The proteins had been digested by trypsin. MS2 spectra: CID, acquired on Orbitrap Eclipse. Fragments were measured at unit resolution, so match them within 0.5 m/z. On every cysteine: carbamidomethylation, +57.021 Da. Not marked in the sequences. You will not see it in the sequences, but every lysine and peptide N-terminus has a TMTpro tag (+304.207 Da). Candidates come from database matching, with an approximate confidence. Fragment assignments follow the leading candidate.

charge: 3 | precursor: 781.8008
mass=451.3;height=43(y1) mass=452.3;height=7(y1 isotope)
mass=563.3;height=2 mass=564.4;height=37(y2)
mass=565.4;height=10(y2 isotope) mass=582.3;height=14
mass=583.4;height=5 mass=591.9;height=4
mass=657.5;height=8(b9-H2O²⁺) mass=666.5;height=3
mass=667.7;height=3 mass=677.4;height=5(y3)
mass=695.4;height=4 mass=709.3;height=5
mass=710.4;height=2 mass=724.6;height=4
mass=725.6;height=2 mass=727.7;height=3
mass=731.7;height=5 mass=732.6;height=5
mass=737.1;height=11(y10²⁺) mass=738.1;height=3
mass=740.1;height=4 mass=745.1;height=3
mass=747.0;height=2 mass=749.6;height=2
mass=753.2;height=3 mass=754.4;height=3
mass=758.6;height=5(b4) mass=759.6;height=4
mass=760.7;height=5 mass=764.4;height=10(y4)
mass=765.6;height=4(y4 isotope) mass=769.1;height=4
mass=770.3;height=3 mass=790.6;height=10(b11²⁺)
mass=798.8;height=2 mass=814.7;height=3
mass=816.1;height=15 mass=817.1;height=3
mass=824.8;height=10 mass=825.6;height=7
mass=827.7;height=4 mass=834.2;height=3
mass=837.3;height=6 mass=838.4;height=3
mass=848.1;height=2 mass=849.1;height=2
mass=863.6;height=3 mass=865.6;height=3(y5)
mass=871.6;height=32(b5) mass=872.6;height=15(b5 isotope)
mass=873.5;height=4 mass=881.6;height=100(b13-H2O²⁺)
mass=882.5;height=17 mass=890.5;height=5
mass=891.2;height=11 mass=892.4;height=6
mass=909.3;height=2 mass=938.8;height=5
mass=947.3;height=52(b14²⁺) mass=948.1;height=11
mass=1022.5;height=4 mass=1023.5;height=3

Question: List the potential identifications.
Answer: VLQIIPESM(+15.99)FTSLLK (very strong, 99%)

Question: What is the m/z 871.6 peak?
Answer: m/z 871.6 is b5: the first 5 residues (VLQII), charge 1+.